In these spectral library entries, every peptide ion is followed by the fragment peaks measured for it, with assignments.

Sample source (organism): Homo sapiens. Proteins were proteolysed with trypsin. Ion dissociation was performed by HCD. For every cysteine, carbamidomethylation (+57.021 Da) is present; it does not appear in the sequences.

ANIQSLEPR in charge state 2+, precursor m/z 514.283
(110.072) 9,
(120.082) 13,
(129.103) 15,
(136.076) 29,
(141.066) 8,
(147.113) 7,
(169.061) 8 b2-NH3,
(171.113) 4,
(173.129) 10 SL-CO internal,
(175.120) 11 y1,
(185.165) 7,
(186.072) 3,
(186.088) 80 b2,
(200.140) 4 NI-CO internal,
(201.125) 16 SL internal,
(213.160) 7,
(228.135) 3 NI internal,
(242.150) 17 IQ internal,
(254.150) 16,
(265.120) 16,
(271.178) 11 a3,
(272.173) 50 y2,
(282.147) 4 b3-NH3,
(293.114) 14,
(299.172) 38 b3,
(316.197) 5,
(356.195) 3 y6-H2O^2,
(365.198) 4 y6^2,
(401.216) 20 y3,
(410.205) 4 b4-NH3,
(413.228) 3 y7-NH3^2,
(416.234) 8,
(421.742) 20 y7^2,
(427.233) 7 b4,
(435.236) 4,
(456.779) 4,
(457.283) 7,
(496.764) 4,
(497.244) 3,
(505.764) 8 precursor-NH3^2,
(506.278) 4,
(508.257) 4,
(509.274) 4,
(580.820) 3,
(601.333) 100 y5,
(624.332) 26,
(624.832) 26,
(634.282) 8,
(658.353) 3,
(676.331) 4,
(676.824) 8,
(677.847) 3,
(684.806) 4,
(688.850) 4,
(711.381) 8 y6-H2O,
(712.368) 16 y6-NH3,
(729.393) 83 y6,
(739.367) 4 b7-NH3,
(765.398) 4,
(799.412) 3,
(816.423) 3,
(831.455) 4,
(842.475) 28 y7,
(967.484) 8
Probability: 99%